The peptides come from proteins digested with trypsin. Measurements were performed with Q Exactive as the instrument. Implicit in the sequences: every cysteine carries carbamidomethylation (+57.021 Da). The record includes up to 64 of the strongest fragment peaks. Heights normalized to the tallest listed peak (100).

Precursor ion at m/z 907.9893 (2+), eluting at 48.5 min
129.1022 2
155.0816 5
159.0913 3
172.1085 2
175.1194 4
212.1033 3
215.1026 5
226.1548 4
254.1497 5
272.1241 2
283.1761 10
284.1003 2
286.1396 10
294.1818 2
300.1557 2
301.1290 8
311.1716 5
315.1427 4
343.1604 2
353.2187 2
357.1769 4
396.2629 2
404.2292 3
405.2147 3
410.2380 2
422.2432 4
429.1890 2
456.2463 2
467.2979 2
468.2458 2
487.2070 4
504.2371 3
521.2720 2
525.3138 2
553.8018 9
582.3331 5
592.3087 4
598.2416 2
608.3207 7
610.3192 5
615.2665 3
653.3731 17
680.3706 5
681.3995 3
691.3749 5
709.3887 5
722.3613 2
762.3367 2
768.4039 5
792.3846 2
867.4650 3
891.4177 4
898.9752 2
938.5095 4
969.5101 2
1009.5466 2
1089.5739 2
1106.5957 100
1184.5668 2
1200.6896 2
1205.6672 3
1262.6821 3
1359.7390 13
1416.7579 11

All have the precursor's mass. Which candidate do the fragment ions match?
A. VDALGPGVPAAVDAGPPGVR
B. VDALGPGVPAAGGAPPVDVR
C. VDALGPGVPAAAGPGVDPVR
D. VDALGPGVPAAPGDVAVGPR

A (VDALGPGVPAAVDAGPPGVR).

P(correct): 99%
Annotated peaks: 155.0816 is int(GP), 175.1194 is y1, 212.1033 is int(GPG), 215.1026 is b2, 254.1497 is int(PGV), 286.1396 is b3, 300.1557 is int(DAL), 311.1716 is int(GPGV), 343.1604 is int(VDAG), 357.1769 is int(DALG), 422.2432 is int(PGVPA), 456.2463 is b5, 525.3138 is y5, 553.8018 is y12++, 582.3331 is y6, 592.3087 is b7-H2O, 610.3192 is b7, 653.3731 is y7, 680.3706 is y15++, 691.3749 is b8-H2O, 709.3887 is b8, 768.4039 is y8, 867.4650 is y9, 938.5095 is y10, 1009.5466 is y11, 1089.5739 is y12-NH3, 1106.5957 is y12, 1205.6672 is y13, 1262.6821 is y14, 1359.7390 is y15, 1416.7579 is y16